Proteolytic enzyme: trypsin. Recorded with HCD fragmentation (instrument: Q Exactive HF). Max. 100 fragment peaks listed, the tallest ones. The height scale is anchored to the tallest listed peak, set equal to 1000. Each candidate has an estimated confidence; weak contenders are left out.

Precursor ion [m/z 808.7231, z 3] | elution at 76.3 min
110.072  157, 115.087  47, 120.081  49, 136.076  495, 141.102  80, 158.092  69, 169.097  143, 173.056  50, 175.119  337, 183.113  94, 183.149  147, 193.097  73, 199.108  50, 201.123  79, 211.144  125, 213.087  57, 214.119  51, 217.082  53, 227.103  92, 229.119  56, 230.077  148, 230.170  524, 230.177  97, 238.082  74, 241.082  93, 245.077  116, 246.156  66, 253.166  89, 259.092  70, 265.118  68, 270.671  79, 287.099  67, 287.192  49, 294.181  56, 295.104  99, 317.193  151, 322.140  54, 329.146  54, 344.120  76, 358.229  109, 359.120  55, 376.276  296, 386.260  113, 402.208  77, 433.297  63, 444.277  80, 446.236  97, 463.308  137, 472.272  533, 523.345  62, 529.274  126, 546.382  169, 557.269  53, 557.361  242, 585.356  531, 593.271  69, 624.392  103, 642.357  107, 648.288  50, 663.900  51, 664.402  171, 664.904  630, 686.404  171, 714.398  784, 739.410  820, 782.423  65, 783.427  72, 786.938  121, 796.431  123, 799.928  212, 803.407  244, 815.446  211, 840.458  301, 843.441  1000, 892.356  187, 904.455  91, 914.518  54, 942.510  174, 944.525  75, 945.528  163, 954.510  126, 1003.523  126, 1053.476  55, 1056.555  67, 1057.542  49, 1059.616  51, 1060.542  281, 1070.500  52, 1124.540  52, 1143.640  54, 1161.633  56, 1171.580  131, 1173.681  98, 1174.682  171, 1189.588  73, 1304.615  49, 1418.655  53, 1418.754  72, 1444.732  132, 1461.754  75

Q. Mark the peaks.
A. 136.076 -> Imm-Y, 158.092 -> y1-NH3, 175.119 -> y1, 230.170 -> tag ion, 246.156 -> y2, 287.192 -> b1, 317.193 -> y3, 322.140 -> GYT internal, 329.146 -> VND internal, 358.229 -> b2, 359.120 -> NDE internal, 402.208 -> y7++, 444.277 -> a3, 446.236 -> y4, 472.272 -> b3, 529.274 -> y5-CH4SO, 557.361 -> a4, 585.356 -> b4, 593.271 -> y5, 642.357 -> y6-CH4SO, 686.404 -> a5, 714.398 -> b5, 739.410 -> y7-CH4SO, 803.407 -> y7, 815.446 -> a6, 840.458 -> y8-CH4SO, 843.441 -> b6, 904.455 -> y8, 914.518 -> a7, 942.510 -> b7, 1003.523 -> y9-CH4SO, 1056.555 -> b8, 1060.542 -> y10-CH4SO, 1124.540 -> y10, 1171.580 -> b9, 1189.588 -> y11-CH4SO, 1304.615 -> y12-CH4SO, 1418.655 -> y13-CH4SO

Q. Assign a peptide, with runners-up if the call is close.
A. (tmt)-GANLEEVNDEGYTPLM(ox)EAAR - 99%

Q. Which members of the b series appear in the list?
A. b1, b2, b3, b4, b5, b6, b7, b8 and b9.